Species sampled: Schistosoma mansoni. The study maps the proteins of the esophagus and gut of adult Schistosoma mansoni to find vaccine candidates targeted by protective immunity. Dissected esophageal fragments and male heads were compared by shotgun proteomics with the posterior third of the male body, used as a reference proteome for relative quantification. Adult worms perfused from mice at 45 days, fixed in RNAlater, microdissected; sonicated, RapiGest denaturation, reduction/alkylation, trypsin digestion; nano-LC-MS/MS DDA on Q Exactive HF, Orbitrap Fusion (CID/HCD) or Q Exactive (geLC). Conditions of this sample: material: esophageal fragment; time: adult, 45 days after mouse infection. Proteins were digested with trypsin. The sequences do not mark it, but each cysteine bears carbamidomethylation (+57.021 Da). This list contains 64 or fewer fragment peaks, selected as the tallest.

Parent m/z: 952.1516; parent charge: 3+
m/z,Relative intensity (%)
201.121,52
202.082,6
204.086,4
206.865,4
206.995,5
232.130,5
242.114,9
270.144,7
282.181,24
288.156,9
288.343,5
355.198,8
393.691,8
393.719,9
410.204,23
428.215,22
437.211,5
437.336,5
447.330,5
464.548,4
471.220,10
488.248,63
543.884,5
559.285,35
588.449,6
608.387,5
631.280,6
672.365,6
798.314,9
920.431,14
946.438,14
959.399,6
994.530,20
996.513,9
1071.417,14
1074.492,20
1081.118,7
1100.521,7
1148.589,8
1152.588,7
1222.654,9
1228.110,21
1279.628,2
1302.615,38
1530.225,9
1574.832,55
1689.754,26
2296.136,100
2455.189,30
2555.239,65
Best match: ISVTGTPLQIRPSSDVEQCNLAPTDR
Confidence: 0.90
Elemental formula: C119H200N36O43S; Error: +1.4 ppm; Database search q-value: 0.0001; Source protein: KH domain-containing protein (A0A3Q0KL47); Position in protein: 922-947; Measured neutral mass: 2853.433 Da; Order not shown by the fragments: I1-S2, T4-D15, V16-E17, C19-N20, P23-R26
Ions assigned:
* 488.248 = y4
* 559.285 = y5 +A
* 672.365 = y6 +L
* 946.438 = y8 +CN
* 1074.492 = y9 +Q
* 1302.615 = y11 +VE
* 2555.239 = y23
* 201.121 = b2 +IS
* 2296.136 = b21
* 1148.589 = b21++
* 471.220 = y4-NH3
* 282.181 = b3-H2O
* 270.144 = APT internal
* 288.156 = SVT internal
* 608.387 = PLQIR internal